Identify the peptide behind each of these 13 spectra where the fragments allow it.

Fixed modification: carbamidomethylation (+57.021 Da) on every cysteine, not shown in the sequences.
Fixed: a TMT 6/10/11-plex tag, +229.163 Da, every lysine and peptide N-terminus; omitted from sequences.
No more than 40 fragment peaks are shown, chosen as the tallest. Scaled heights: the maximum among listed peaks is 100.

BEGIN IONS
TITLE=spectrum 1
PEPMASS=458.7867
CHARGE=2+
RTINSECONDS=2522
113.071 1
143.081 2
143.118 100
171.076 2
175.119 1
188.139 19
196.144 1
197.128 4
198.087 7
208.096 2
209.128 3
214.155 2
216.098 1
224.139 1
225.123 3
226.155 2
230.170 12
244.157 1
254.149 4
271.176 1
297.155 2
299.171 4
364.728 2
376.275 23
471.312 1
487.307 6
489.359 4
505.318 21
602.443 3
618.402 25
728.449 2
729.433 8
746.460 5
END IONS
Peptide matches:
* SALGGLVA, 50%
Fragment ions: 728.449 [b6] | 230.170 [whole tag]

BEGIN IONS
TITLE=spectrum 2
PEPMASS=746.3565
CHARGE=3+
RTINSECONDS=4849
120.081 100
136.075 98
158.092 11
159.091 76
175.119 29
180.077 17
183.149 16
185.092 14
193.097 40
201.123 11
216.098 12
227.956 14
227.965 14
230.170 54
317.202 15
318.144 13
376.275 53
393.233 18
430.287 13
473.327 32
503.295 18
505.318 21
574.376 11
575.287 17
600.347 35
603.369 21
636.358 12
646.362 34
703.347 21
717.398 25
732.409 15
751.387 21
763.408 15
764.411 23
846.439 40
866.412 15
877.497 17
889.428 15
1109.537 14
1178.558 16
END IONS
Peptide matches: unassigned

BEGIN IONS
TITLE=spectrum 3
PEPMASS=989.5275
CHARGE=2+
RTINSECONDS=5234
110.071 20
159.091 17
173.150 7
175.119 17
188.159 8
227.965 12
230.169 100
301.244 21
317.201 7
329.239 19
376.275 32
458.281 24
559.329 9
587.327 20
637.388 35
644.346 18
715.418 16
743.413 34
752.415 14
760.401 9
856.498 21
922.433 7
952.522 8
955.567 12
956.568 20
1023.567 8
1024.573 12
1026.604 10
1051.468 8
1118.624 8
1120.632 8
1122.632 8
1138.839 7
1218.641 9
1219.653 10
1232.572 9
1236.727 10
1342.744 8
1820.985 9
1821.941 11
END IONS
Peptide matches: unidentified

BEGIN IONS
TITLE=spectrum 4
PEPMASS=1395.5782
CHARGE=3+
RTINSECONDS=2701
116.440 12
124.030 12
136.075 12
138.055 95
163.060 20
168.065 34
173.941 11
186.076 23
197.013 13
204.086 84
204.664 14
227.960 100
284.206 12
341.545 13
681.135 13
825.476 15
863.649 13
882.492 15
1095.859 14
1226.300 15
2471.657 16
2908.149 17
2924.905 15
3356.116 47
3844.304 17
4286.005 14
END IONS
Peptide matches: no peptide assigned

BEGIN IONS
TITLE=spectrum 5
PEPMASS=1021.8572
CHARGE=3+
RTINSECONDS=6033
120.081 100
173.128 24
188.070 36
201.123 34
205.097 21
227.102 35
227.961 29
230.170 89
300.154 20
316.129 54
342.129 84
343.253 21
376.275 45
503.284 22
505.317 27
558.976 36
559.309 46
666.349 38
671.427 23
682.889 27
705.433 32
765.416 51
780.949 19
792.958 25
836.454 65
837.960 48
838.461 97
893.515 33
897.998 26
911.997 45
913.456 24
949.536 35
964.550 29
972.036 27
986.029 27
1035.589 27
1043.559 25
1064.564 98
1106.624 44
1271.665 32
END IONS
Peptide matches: not identified

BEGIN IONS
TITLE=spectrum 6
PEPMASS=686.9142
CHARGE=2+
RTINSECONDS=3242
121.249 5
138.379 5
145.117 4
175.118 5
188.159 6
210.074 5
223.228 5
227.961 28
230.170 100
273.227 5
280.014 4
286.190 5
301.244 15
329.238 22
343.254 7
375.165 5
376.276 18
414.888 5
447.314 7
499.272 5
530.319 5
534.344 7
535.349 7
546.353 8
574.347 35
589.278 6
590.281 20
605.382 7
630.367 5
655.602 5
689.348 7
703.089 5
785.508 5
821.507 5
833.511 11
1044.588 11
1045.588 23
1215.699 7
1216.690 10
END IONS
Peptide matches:
* VPDNLASAK, 85%
Modified residues: only the fixed ones | Elemental formula: C55[13C]8H107N13[15N]2O18 | Precursor error: +0.8 ppm | Protein's organism: Drosophila melanogaster | Residues whose order the peaks leave open: P2-L5
Fragment ions: 376.276 [y1] | 447.314 [y2] | 534.344 [y3] | 605.382 [y4] | 1044.588 [y8] | 329.238 [b1] | 301.244 [a1] | 230.170 [whole tag]

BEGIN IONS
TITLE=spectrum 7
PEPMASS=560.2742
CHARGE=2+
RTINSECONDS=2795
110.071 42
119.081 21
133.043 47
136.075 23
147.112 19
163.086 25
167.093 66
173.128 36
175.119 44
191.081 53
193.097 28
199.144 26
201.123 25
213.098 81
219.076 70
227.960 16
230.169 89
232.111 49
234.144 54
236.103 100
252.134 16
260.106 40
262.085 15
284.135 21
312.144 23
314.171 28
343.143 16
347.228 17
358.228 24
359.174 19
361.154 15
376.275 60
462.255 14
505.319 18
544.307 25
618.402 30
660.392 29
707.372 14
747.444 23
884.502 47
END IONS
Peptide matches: no peptide assigned

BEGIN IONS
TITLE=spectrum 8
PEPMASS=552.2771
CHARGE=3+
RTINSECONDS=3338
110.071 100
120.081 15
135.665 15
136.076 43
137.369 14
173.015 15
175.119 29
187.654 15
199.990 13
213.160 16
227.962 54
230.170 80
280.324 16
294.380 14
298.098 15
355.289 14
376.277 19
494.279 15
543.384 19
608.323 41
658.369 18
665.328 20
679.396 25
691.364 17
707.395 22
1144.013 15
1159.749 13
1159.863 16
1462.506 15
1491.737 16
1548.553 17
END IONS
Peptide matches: unknown

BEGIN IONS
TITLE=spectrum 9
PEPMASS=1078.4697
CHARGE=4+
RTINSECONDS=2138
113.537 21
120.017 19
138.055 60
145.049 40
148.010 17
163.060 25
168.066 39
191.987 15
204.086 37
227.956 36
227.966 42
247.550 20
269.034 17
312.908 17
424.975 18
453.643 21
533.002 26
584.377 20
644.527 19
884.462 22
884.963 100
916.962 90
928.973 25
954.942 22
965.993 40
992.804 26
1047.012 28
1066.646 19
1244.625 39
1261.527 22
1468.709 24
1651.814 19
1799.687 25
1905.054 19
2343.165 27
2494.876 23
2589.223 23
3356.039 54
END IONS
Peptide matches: not identified

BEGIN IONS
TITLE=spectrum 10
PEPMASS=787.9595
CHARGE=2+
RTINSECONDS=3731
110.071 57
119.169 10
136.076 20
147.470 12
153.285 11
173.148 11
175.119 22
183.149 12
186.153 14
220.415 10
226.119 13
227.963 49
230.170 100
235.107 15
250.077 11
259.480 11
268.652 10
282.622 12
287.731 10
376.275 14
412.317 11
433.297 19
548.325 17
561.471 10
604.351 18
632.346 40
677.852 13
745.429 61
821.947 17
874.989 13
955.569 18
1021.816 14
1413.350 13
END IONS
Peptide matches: no reliable match

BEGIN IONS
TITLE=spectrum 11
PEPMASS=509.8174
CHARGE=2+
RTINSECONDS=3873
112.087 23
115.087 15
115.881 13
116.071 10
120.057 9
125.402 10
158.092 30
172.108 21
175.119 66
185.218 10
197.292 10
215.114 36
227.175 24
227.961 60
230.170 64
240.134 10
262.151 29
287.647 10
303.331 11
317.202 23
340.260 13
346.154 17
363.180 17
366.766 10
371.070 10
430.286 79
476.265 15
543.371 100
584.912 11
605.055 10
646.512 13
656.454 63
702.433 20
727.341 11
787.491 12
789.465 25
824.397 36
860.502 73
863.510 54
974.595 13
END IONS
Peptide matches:
* SLLIMGR, 85%
Modified residues: only the fixed ones | Elemental formula: C42[13C]4H84N11[15N]O11S | Precursor error: -0.5 ppm | Residues whose order the peaks leave open: none
Fragment ions: 175.119 [y1] | 363.180 [y3] | 476.265 [y4] | 702.433 [y6] | 317.202 [b1] | 430.286 [b2] | 543.371 [b3] | 656.454 [b4] | 787.491 [b5] | 158.092 [y1-NH3] | 215.114 [y2-NH3] | 346.154 [y3-NH3] | 227.175 [int. LL] | 340.260 [int. LLI] | 112.087 [imm(R-NH3)] | 230.170 [whole tag]

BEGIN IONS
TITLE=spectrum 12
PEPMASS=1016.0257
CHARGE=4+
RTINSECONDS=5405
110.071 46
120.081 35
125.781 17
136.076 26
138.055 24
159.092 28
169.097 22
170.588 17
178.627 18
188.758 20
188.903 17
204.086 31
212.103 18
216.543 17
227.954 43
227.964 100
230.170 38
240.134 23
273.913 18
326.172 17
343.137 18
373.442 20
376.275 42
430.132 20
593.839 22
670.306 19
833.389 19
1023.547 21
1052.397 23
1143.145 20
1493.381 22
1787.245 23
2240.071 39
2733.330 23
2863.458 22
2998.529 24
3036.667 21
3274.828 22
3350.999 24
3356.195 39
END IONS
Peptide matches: unidentified

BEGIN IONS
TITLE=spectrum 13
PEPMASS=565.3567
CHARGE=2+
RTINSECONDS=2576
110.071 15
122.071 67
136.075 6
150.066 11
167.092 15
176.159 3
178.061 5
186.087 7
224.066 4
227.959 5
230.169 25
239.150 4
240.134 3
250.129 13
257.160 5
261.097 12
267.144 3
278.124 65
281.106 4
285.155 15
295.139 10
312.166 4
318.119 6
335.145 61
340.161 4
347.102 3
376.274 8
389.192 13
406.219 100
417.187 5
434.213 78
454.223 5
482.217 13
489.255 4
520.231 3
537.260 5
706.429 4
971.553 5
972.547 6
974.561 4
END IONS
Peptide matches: no reliable match

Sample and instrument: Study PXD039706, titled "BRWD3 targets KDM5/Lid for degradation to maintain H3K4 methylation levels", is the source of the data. Taxonomy: Drosophila melanogaster. Cleaved with trypsin. The measurements used Orbitrap Fusion as the mass spectrometer and HCD for fragmentation.